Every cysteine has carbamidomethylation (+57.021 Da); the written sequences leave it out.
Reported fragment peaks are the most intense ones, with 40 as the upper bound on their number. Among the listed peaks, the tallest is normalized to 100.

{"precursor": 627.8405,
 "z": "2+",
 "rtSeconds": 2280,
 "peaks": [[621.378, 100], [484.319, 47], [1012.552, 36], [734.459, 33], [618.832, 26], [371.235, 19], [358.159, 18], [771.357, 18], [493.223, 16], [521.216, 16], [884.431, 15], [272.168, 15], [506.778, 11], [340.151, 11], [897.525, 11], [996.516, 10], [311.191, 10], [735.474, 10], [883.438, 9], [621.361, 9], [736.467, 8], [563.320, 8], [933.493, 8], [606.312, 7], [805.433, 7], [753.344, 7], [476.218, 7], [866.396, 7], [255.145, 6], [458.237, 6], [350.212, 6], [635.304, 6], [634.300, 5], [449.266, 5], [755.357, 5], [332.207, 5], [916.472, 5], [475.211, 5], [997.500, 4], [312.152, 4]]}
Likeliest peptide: ELDYIHIVPR
Conf.: high
Elemental formula: C58H91N15O16 | Calculated monoisotopic mass: 1253.6768 Da | Precursor mass error: -8.3 ppm | Explained intensity: 78% | Cleavages seen: 8 of 9 | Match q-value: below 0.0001 | Observed mass: 1253.666 Da
Peak identities: y5+ 621.378, y4+ 484.319, y8+ 1012.552, y6+ 734.459, prec-H2O++ 618.832, y3+ 371.235, b3+ 358.159, b6+ 771.357, a4+ 493.223, b4+ 521.216, b7+ 884.431, y2+ 272.168, y8++ 506.778, b3-H2O+ 340.151, y7+ 897.525, y5++ 311.191, y9++ 563.320, a5+ 606.312, b6-H2O+ 753.344, y2-NH3+ 255.145, b5+ 634.300, y7++ 449.266

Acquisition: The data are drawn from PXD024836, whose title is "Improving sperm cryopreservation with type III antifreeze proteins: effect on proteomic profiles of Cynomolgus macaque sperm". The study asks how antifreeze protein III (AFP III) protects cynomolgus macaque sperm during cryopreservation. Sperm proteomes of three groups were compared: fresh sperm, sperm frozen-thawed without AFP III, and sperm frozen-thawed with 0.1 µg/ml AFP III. The sample: organism: Macaca fascicularis; material: sperm. The peptides come from proteins digested with trypsin. Mass spectrometer: timsTOF Pro.